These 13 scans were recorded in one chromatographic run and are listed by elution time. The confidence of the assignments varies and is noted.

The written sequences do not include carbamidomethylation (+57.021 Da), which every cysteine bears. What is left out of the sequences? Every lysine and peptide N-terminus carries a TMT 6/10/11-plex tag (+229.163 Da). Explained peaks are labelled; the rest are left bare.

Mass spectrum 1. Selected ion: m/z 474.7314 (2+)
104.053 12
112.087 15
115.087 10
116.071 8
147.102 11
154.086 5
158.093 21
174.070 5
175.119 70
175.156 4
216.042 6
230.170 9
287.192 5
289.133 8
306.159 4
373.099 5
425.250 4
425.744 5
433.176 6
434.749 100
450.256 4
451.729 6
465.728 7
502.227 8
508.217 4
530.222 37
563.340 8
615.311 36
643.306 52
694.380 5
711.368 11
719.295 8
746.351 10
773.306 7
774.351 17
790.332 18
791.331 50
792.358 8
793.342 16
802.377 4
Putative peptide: no confident match
Observed mass: 947.448 Da

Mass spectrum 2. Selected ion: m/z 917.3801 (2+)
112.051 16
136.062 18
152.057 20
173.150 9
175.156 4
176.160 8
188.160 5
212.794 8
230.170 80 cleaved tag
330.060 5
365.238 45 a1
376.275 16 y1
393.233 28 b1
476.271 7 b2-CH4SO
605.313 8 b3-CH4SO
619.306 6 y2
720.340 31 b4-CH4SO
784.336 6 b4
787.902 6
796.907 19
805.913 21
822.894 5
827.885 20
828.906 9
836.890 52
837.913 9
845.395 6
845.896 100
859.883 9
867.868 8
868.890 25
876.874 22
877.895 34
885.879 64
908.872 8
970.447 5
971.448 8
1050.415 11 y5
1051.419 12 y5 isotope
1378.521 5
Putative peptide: YM[+15.9949]EDSTY[+79.9663]Y[+79.9663]K
Confidence: 0.85
Other candidates: YM[+15.9949]EDS[+79.9663]TYY[+79.9663]K - 0.10
These differ only in where the modification sits.
Calculated mass: 1832.7387 Da
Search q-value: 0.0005
Source protein: Focal adhesion kinase 1 (PTK2, Q05397)
Observed mass: 1832.746 Da

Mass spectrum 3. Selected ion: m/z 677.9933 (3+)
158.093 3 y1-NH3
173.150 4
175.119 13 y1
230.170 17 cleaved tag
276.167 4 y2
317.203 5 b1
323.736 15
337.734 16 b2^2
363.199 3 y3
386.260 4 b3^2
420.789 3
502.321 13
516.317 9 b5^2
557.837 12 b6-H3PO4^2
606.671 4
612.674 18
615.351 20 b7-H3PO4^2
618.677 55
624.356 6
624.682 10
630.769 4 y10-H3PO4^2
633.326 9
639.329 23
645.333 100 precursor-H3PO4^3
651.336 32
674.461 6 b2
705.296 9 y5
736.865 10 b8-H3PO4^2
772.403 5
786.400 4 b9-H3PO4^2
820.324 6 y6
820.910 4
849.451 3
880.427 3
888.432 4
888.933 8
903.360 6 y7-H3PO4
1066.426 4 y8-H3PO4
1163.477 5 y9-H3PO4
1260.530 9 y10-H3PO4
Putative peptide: SKPPYT[+79.9663]DY[+79.9663]VSTR
Confidence: 0.99
Calculated mass: 2030.9521 Da
Source protein: Serine/threonine-protein kinase ICK (CILK1, Q9UPZ9)
Observed mass: 2030.958 Da

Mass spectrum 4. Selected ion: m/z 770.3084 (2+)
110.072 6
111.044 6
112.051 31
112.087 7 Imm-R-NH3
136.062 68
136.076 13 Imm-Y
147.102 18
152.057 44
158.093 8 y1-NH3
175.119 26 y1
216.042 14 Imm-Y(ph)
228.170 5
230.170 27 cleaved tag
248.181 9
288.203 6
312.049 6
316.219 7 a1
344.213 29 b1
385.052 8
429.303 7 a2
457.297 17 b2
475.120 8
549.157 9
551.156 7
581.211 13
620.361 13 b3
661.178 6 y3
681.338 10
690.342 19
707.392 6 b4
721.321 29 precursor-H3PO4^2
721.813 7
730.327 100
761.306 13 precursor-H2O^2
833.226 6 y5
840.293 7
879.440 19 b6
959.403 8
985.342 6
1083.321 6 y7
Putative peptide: NLYSGDY[+79.9663]Y[+79.9663]R
Confidence: 0.98
Calculated mass: 1538.6047 Da
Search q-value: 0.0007
Source protein: Discoidin domain-containing receptor 2 (DDR2, Q16832)
Observed mass: 1538.602 Da

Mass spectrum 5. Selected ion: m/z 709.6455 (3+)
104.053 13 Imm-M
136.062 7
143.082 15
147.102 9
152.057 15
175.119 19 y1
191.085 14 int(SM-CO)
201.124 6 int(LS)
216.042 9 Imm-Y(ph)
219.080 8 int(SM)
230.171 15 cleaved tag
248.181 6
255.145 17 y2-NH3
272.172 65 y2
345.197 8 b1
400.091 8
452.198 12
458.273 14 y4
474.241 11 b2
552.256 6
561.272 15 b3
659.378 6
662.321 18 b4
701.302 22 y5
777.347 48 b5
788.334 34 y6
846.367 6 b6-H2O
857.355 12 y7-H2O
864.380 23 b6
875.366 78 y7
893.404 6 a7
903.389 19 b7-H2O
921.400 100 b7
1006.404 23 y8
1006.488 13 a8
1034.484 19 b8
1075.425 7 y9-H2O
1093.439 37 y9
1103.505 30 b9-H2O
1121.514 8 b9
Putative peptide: DESTDSGLSMSSY[+79.9663]SVPR
Confidence: 0.99
Calculated mass: 2125.9078 Da
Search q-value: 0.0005
Source protein: Transcriptional coactivator YAP1 (YAP1, P46937)
Observed mass: 2125.915 Da

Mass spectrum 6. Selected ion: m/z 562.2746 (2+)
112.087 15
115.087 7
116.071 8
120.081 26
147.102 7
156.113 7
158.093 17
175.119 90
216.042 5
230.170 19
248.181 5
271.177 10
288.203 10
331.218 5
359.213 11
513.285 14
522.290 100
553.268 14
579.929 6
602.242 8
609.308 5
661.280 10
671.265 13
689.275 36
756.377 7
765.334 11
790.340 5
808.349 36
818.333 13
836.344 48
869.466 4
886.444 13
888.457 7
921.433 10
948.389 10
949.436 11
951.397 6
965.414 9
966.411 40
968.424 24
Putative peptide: unknown
Observed mass: 1122.535 Da

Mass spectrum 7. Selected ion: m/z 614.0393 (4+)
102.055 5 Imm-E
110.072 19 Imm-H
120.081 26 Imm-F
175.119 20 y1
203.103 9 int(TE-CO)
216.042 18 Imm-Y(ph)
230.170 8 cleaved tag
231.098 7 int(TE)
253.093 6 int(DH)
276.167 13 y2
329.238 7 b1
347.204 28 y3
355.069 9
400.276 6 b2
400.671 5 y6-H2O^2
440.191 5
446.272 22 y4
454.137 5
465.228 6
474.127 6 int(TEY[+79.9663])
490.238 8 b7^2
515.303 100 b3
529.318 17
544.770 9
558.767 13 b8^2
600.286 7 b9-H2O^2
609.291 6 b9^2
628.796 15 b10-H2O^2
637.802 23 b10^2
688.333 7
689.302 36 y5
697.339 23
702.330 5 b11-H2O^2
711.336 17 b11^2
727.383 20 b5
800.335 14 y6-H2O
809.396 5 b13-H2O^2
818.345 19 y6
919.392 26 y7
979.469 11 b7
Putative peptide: VADPDHDHTGFLTEY[+79.9663]VATR
Confidence: 0.99
Calculated mass: 2452.1263 Da
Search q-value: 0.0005
Source protein: Mitogen-activated protein kinase 1 (MAPK1, P28482)
Observed mass: 2452.128 Da

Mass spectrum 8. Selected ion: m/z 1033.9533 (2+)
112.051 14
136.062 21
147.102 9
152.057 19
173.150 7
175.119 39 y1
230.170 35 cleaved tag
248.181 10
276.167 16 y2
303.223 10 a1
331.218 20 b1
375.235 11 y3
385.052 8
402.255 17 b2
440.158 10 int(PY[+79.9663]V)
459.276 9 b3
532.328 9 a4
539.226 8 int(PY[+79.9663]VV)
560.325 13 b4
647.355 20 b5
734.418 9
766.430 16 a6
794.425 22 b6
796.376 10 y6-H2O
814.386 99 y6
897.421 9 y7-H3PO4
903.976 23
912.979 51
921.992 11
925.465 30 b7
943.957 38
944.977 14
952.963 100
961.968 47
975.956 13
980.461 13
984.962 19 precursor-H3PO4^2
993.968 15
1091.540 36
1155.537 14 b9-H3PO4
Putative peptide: TAGTSFMM[+15.9949]T[+79.9663]PY[+79.9663]VVTR
Confidence: 0.90
Other candidates: TAGTSFM[+15.9949]MT[+79.9663]PY[+79.9663]VVTR - 0.10
These differ only in where the modification sits.
Calculated mass: 2065.8858 Da
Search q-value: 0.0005
Observed mass: 2065.892 Da

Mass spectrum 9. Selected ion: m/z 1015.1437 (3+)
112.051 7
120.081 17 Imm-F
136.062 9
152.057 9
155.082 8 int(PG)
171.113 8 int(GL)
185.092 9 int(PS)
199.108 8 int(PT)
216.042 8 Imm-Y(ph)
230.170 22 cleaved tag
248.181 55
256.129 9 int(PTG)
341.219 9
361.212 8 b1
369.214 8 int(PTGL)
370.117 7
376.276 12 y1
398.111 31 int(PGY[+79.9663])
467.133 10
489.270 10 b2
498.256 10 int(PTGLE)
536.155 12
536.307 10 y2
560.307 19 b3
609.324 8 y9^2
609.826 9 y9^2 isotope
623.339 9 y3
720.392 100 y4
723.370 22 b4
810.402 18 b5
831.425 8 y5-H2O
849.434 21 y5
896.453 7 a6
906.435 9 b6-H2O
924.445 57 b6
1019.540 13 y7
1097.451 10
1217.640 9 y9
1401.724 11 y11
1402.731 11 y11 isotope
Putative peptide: MQAYSNPGY[+79.9663]SSFPSPTGLEPSCK
Confidence: 0.75
Other candidates: MQAYSNPGYS[+79.9663]SFPSPTGLEPSCK - 0.10; MQAYSNPGYSS[+79.9663]FPSPTGLEPSCK - 0.10
These differ only in where the modification sits.
Source protein: E3 ubiquitin-protein ligase rififylin (RFFL, Q8WZ73)
Observed mass: 3042.409 Da

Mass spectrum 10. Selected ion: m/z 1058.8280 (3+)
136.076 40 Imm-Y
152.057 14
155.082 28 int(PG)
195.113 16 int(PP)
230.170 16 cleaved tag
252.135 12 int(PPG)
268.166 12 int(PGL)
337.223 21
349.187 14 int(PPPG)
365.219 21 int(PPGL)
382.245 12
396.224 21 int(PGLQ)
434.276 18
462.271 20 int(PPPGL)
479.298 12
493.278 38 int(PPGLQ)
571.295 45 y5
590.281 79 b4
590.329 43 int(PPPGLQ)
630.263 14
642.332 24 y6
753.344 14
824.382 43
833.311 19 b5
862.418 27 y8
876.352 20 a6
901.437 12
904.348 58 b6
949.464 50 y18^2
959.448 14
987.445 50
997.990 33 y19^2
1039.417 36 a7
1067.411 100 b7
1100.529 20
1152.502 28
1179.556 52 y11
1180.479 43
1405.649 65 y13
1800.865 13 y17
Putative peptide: GGMDY[+79.9663]AYIPPPGLQPEPGYGYAPNQGR
Confidence: 0.60
Other candidates: GGMDYAY[+79.9663]IPPPGLQPEPGYGYAPNQGR - 0.30
These differ only in where the modification sits.
Source protein: Lipoma-preferred partner (LPP, Q93052)
Observed mass: 3173.462 Da

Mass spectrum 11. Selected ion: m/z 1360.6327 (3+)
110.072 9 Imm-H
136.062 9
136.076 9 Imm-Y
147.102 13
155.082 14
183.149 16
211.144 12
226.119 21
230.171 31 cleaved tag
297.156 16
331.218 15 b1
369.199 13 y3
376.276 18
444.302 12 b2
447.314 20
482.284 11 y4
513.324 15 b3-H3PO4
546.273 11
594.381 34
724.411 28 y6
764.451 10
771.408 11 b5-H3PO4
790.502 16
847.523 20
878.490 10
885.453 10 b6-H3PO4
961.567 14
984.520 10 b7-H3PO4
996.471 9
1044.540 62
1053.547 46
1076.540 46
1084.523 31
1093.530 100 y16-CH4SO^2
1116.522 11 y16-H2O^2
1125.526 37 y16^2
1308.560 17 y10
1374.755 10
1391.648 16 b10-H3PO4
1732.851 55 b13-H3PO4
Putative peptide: TLS[+79.9663]EENVYEDILDPPM[+15.9949]KENPY[+79.9663]EDIELHGR
Confidence: 0.90
Calculated mass: 4078.8566 Da
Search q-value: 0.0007
Source protein: DENN domain-containing protein 2A (DENND2A, Q9ULE3)
Observed mass: 4078.876 Da

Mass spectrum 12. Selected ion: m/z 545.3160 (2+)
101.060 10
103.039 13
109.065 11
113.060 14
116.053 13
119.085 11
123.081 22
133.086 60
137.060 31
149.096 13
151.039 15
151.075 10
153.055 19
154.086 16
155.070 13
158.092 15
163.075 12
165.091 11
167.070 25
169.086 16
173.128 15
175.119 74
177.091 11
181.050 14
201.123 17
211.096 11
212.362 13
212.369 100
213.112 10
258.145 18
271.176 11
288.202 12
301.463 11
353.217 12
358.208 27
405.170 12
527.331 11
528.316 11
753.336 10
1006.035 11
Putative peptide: no peptide assigned
Observed mass: 1088.617 Da

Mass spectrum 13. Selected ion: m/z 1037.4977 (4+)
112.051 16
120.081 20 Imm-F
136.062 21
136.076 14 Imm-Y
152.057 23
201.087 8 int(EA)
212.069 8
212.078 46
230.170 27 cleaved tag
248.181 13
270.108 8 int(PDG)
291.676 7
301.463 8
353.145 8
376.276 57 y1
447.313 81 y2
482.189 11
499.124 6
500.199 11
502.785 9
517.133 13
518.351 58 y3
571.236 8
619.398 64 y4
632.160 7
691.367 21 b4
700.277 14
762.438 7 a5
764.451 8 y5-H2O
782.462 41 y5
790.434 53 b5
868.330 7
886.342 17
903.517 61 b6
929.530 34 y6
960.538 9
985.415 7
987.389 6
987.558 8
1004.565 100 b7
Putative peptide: VTCTVLTPDGT[+79.9663]EAEADVIENEDGTYDIFYTAAK
Confidence: 0.90
Calculated mass: 4145.9322 Da
Observed mass: 4145.962 Da

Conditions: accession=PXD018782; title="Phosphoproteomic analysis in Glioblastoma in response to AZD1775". The sample analysed here came from Homo sapiens. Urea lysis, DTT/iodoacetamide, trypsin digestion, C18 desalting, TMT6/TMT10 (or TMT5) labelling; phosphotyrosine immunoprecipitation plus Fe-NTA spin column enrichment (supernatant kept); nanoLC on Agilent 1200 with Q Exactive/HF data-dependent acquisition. Sample conditions: strain: patient-derived xenograft line GBM22; material: glioblastoma xenograft tumour tissue; health: glioblastoma; method: TMT6plex labelling. The digesting enzyme was trypsin. The spectra were recorded with HCD fragmentation.